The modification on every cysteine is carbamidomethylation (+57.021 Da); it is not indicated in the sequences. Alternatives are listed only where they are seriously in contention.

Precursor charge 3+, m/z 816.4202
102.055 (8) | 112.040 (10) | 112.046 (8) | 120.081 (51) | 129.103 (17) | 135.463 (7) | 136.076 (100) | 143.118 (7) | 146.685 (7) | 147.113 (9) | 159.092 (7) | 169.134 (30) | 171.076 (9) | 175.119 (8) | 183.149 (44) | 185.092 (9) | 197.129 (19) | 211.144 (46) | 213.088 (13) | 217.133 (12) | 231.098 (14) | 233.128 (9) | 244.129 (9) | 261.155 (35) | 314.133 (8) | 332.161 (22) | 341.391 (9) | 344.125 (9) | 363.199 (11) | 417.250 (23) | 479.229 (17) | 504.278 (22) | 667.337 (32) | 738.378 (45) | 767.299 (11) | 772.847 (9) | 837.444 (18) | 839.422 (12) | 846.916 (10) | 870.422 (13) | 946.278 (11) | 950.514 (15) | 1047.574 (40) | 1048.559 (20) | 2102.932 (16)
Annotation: 147.113 is y1 +K | 261.155 is y2 +N | 417.250 is y4 +GV | 504.278 is y5 +S | 667.337 is y6 +Y | 738.378 is y7 +A | 837.444 is y8 +V | 950.514 is y9 +L | 1047.574 is y10 +P | 479.229 is b4 | 129.103 is y1-H2O | 244.129 is y2-NH3 | 217.133 is a2 | 183.149 is int PL-CO | 185.092 is int SP | 211.144 is int PL | 213.088 is int TE-H2O | 231.098 is int TE | 332.161 is int PYA | 102.055 is immonium E | 120.081 is immonium F | 136.076 is immonium Y
Proposed peptide: FPYAIGYGLTETSPLVAYSGVNK
Probability: 90%
Next best: none
Modified residues: none
Formula: C115H171N25O34
Mass error: -1.3 ppm
Explained intensity: 70%
Cleavages seen: 10 of 22
Order not shown by the fragments: F1-A4, I5-S13, G20-V21

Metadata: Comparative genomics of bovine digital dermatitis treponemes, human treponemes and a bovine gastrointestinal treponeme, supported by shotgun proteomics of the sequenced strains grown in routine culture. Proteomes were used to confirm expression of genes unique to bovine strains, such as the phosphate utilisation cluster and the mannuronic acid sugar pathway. Conditions of this sample: organism: Treponema pedis; material: cell pellet. The protease used was trypsin. The instrument in this experiment was Q Exactive.